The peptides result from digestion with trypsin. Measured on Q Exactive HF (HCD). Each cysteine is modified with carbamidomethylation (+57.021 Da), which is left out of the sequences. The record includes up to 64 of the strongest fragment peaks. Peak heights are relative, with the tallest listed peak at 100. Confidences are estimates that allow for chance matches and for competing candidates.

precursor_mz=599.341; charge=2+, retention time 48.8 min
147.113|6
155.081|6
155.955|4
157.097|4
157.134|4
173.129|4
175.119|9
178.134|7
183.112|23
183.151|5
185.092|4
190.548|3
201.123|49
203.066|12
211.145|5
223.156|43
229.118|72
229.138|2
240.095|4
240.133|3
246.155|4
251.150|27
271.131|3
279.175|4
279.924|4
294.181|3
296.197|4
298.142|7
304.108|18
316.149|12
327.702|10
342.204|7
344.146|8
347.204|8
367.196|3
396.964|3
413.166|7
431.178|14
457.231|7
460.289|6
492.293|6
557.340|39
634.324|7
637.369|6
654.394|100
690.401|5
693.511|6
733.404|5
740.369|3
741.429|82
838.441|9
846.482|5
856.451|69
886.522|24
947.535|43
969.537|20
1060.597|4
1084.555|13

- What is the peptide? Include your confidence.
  {"HITLVFNPTR": "99%"}

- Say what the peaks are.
  175.119: y1, 223.156: a2, 251.150: b2, 347.204: b6-H2O++, 367.196: y6++, 634.324: y5, 733.404: y6, 846.482: y7, 947.535: y8, 1060.597: y9
Looks chimeric with: LDIDSPPITAR, charge 2, m/z 599.33; its peaks: 229.118: b2, 246.155: y2, 342.204: b3, 457.231: b4, 460.289: y4, 557.340: y5, 654.394: y6, 741.429: y7, 856.451: y8, 969.537: y9, 1084.555: y10